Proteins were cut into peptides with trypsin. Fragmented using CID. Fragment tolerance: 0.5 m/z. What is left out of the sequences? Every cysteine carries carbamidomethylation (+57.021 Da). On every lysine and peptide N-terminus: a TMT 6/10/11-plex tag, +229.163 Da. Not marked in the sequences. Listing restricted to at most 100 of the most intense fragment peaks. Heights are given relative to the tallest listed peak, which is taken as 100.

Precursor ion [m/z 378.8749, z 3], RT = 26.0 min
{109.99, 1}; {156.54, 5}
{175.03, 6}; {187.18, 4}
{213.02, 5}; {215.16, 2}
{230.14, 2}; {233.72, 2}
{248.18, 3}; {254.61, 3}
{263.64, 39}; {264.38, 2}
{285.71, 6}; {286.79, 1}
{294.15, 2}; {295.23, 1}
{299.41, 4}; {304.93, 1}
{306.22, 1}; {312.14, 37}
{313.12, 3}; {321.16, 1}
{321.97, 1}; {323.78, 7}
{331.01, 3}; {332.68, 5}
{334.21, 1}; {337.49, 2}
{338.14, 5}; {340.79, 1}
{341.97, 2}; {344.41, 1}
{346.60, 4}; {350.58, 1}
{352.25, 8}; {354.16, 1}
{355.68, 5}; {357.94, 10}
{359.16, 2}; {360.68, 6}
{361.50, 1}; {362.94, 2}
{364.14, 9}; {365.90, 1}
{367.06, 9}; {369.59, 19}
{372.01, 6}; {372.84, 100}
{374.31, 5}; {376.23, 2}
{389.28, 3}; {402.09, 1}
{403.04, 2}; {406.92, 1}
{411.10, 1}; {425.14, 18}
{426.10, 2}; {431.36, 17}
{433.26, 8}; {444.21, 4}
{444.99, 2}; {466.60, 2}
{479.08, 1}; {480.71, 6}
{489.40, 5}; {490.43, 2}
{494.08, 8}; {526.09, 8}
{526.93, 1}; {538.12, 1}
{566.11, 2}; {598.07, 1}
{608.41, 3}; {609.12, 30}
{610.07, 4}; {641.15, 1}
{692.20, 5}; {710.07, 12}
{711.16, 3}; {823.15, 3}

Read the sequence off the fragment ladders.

The precursor's neutral mass is 1133.603 Da, given m/z 378.8749 and charge 3+.

y ions: C-terminus first, starting mass water plus a proton (19.018):
y1 175.03: +156.01 = R
y2 312.14: +137.11 = H
y3 425.14: +113.00 = L/I
y4 526.09: +100.95 = T
From the end of the y ladder to the whole peptide (MH+): 608.52 = an unresolved gap

b ions, from the N-terminus, starting at a proton (1.007):
b1 331.01: +330.00 = T with the terminal +229.16
b2 494.08: +163.07 = Y
b3 609.12: +115.04 = D
b4 710.07: +100.95 = T
b5 823.15: +113.08 = L/I
The last b ion falls 293.45 short of MH+ minus water, which corresponds to perhaps H + R (order unknown)

We match the spectrum to TYDTLHR, calculated mass 1133.603 Da. The mass differences alone cannot distinguish L from I.

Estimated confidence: 0.99
Matched peaks: 175.03 (y1), 263.64 (y4²⁺), 312.14 (y2), 331.01 (b1), 372.84 (precursor-H2O³⁺), 425.14 (y3), 426.10 (y3 iso1), 480.71 (b6²⁺), 494.08 (b2), 526.09 (y4), 526.93 (y4 iso1), 609.12 (b3), 610.07 (b3 iso1), 710.07 (b4), 711.16 (b4 iso1), 823.15 (b5)